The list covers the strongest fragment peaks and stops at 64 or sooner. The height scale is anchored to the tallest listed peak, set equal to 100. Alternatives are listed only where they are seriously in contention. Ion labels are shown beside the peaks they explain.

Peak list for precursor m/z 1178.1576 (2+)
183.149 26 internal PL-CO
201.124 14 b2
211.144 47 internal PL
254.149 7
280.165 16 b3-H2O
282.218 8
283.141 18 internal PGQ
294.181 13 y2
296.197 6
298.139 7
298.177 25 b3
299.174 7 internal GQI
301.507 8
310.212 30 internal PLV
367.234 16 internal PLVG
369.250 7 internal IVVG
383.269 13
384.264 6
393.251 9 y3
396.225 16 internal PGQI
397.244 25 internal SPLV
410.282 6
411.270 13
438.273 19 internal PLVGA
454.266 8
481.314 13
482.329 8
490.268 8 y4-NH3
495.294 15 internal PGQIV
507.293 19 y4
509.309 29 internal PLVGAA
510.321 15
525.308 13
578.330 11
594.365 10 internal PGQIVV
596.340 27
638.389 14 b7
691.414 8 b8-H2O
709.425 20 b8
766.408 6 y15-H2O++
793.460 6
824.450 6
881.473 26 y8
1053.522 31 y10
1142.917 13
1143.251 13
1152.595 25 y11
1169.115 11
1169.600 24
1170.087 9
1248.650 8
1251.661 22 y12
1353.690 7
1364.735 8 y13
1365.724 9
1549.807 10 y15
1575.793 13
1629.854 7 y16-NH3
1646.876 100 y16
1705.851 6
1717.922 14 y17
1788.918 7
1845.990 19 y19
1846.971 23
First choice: ISPLVGAAPGQIVVGDSTSVNVFK
Assignment confidence: 99%
PTMs: none
Elemental formula: C106H175N27O33
Monoisotopic mass: 2354.2846 Da
Share of listed intensity explained: 68%
Backbone bonds with an ion: 14 of 23
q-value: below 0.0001
Precursor neutral mass: 2354.301 Da
Residues whose order the peaks leave open: I1-S2, L4-V5, G6-A7, G10-Q11, G15-D16, S17-V20, F23-K24

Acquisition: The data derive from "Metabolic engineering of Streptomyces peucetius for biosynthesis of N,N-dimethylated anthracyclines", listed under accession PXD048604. Sample source (organism): Streptomyces peucetius subsp. caesius. Digested with trypsin. Recorded with HCD fragmentation (instrument: Q Exactive HF).